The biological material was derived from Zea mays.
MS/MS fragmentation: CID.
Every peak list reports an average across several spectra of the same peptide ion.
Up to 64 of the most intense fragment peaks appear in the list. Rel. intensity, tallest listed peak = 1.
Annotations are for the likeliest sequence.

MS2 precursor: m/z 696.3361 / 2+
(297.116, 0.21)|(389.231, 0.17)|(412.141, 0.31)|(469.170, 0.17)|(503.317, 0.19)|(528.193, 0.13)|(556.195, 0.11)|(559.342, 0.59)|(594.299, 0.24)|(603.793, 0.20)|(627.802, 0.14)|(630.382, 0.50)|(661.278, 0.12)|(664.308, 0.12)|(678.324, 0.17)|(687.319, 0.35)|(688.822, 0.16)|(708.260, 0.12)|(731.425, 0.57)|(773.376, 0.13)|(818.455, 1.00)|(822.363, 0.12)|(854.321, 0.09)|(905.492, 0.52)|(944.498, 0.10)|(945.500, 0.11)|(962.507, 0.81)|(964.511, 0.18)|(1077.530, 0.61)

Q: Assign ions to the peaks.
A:
297.12 → b3-H2O
389.23 → y3
412.14 → b4-H2O
469.17 → b5-H2O
556.20 → b6-H2O
559.34 → y5
594.30 → y12-H2O 2+
630.38 → y6
687.32 → precursor-H2O 2+
731.43 → y7
818.46 → y8
905.49 → y9
944.50 → y10-H2O
945.50 → y10-H2O isotope
962.51 → y10
1077.53 → y11

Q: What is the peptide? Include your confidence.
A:
  EGQDGSSTAGLLEK: 99%

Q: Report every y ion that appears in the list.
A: y3, y5, y6, y7, y8, y9, y10 and y11.

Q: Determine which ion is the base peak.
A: The ion at m/z 818.455 is y8, corresponding to the last 8 residues (STAGLLEK), charge 1+.